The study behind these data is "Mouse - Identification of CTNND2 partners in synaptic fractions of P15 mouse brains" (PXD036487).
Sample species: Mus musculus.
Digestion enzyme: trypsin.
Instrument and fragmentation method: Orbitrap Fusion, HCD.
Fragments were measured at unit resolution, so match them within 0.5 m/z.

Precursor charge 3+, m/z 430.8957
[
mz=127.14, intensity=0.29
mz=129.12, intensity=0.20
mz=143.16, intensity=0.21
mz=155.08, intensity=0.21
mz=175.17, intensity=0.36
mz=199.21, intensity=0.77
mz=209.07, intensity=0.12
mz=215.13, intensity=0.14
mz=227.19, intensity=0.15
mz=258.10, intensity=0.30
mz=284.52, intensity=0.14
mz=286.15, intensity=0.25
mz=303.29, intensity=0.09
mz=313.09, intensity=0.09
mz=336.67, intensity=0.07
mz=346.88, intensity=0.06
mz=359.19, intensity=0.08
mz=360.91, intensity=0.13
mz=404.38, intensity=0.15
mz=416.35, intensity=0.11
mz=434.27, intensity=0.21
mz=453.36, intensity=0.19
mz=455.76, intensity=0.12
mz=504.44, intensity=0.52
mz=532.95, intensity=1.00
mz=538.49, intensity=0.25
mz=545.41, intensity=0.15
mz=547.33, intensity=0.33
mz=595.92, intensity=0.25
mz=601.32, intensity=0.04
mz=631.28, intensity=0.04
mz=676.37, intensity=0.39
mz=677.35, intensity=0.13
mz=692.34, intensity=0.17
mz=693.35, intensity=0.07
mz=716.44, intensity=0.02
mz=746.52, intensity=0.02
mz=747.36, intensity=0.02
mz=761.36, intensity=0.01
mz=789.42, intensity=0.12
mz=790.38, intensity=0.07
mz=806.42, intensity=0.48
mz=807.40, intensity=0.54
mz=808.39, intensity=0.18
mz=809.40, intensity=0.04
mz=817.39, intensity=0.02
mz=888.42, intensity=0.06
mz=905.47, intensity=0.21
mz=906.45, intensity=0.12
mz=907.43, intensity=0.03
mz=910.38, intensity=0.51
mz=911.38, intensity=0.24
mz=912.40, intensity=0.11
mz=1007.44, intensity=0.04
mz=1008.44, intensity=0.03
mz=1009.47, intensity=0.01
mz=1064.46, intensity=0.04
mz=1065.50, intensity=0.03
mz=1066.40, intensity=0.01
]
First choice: LLGPCMEIMKR
Confidence: 99%
Modified residues: none | Molecular formula: C55H99N15O14S3 | Error: -0.4 ppm | Intensity explained: 58% | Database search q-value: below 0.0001 | Protein: cAMP-dependent protein kinase type II-beta regulatory subunit (Prkar2b, P31324) | Residues: 382-392 | Taxon: Mus musculus | Observed mass: 1289.665 Da
Labelled peaks: 175.17 is y1; 199.21 is a2; 227.19 is b2; 286.15 is y2-NH3; 303.29 is y2; 336.67 is y8^3+; 404.38 is y6^2+; 434.27 is y3; 455.76 is y7^2+; 504.44 is y8^2+; 532.95 is y9^2+; 547.33 is y4; 676.37 is y5; 677.35 is y5 isotope; 789.42 is y6-H2O; 807.40 is y6; 808.39 is y6 isotope; 910.38 is y7; 911.38 is y7 isotope; 1007.44 is y8; 1008.44 is y8 isotope; 1064.46 is y9; 1065.50 is y9 isotope